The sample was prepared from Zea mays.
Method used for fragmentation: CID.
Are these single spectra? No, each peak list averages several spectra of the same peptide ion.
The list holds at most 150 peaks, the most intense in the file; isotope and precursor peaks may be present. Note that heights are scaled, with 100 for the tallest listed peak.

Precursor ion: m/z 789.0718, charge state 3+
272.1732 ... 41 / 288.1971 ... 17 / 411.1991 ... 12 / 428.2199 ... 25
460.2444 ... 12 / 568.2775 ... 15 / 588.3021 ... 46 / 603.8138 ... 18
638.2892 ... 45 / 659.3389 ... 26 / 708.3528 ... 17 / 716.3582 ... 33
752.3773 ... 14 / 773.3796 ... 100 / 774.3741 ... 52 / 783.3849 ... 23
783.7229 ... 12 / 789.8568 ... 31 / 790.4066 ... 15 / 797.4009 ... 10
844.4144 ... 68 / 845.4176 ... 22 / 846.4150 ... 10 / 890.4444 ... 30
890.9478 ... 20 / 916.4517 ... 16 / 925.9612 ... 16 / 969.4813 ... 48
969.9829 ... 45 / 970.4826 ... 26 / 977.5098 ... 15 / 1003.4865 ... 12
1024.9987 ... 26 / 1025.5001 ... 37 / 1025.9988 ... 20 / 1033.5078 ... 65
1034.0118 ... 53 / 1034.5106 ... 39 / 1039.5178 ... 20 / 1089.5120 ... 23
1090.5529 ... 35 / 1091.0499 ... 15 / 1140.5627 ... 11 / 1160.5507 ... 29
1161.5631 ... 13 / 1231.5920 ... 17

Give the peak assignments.
773.3796 [y_9] | 844.4144 [y_10] | 1033.5078 [y_23(2+)] | 1034.0118 [y_23(2+) M+1] | 774.3741 [y_9 M+1] | 969.4813 [y_22(2+)] | 588.3021 [y_6] | 969.9829 [y_22(2+) M+1] | 272.1732 [a_2] | 1034.5106 [y_23(2+) M+2] | 1025.5001 [y_23-17(2+) M+1] | 716.3582 [y_8] | 890.4444 [y_20(2+)] | 1160.5507 [y_14] | 970.4826 [y_22(2+) M+2] | 1024.9987 [y_23-17(2+)] | 659.3389 [y_7] | 428.2199 [b_3] | 1089.5120 [y_13] | 783.3849 [precursor-17(3+)] | 845.4176 [y_10 M+1] | 1025.9988 [y_23-17(2+) M+2] | 890.9478 [y_20(2+) M+1] | 288.1971 [y_2] | 1231.5920 [y_15] | 925.9612 [y_21(2+)] | 568.2775 [b_5-18] | 752.3773 [b_15-18(2+)] | 1161.5631 [y_14 M+1] | 1003.4865 [b_9-18] | 783.7229 [precursor-17(3+) M+1] | 411.1991 [b_3-17] | 460.2444 [y_4] | 846.4150 [y_10 M+2]

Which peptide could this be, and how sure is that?
WLQSAGLQHLAASSAAGGAGAGDLR, 99%

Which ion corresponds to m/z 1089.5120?
The ion y_13 accounts for m/z 1089.5120: the last 13 residues (SSAAGGAGAGDLR), charge 1+.

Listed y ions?
y2, y4, y6, y7, y8, y9, y10, y13, y14, y15, y20, y21, y22 and y23.